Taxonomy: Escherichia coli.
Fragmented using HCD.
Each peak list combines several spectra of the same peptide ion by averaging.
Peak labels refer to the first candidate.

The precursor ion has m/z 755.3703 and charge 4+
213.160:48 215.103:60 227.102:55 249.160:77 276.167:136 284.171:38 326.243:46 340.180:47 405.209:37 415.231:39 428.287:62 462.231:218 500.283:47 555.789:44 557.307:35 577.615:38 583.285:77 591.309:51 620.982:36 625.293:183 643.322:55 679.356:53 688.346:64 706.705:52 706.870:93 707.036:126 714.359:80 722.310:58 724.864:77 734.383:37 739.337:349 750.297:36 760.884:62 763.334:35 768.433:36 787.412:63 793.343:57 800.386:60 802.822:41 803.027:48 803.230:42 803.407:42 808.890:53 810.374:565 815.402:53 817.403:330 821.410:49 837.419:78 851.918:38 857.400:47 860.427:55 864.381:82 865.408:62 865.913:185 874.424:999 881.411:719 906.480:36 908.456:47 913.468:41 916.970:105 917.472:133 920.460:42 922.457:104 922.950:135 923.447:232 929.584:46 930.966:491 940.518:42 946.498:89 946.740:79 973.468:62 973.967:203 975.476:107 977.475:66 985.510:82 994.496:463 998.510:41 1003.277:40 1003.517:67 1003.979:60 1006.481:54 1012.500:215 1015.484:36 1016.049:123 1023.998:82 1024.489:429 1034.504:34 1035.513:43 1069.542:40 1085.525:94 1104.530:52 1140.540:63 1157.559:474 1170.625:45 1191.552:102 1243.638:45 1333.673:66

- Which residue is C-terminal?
  Arginine, symbol R.

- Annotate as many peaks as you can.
  276.167 y2 | 405.209 y3 | 462.231 y4 | 625.293 y5 | 739.337 y6 | 810.374 y7 | 881.411 y8 | 994.496 y9 | 1157.559 y10 | 643.322 b5 | 714.359 b6 | 815.402 b7 | 985.510 b9 | 722.310 y6-NH3 | 793.343 y7-NH3 | 864.381 y8-NH3 | 977.475 y9-NH3 | 808.890 b14-H2O^2+ | 865.913 b15-H2O^2+ | 922.457 b16-H2O^2+ | 922.950 b16-NH3^2+ | 1003.979 b17-H2O^2+ | 787.412 a7 | 923.447 b16-NH3^2+ isotope

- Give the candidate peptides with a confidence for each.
  1. KAEQWATGLK(cm)YDANNIYLAANYGETR	99%

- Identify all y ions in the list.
  y2, y3, y4, y5, y6, y7, y8, y9 and y10.

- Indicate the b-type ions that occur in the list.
  b5, b6, b7 and b9.